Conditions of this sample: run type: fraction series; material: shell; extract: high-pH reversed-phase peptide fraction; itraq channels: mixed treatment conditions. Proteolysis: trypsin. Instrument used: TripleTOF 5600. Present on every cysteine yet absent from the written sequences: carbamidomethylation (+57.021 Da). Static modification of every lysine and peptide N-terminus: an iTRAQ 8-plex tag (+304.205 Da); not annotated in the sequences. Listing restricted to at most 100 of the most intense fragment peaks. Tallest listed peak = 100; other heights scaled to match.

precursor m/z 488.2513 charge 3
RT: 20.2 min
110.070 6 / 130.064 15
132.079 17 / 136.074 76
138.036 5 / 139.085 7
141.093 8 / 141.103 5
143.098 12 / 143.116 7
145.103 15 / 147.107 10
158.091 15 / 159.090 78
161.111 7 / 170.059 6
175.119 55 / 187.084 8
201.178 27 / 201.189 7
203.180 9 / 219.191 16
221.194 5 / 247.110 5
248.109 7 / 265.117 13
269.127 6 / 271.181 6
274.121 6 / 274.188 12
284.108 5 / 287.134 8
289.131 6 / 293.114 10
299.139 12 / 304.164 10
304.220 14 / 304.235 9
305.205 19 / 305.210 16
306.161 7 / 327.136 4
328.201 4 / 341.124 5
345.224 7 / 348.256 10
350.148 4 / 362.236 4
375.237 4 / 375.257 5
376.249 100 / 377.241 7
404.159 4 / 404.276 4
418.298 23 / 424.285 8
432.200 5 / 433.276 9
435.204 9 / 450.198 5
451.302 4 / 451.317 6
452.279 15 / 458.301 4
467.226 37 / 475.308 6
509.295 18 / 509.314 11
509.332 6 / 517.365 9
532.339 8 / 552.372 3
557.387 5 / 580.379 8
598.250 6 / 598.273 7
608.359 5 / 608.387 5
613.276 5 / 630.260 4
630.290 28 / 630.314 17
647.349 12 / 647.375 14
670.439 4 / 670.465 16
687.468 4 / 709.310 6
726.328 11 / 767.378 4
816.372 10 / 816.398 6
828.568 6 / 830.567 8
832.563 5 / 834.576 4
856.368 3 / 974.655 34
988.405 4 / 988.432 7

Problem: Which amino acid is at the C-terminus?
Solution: R, arginine.

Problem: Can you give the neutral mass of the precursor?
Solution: 1461.732 Da = 3 × (m/z − 1.00728).

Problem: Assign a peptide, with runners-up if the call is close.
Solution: {"AVGDWYYER": "confident"}

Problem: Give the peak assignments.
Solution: b1 = 376.25 | immonium W = 159.09 | immonium Y = 136.07 | y1 = 175.12 | y3 = 467.23 | y4 = 630.29 | y1-NH3 = 158.09 | b4 = 647.38 | y2 = 304.16 | a1 = 348.26 | y5 = 816.37 | b3 = 532.34 | y2-NH3 = 287.13 | y3-NH3 = 450.20 | y7 = 988.41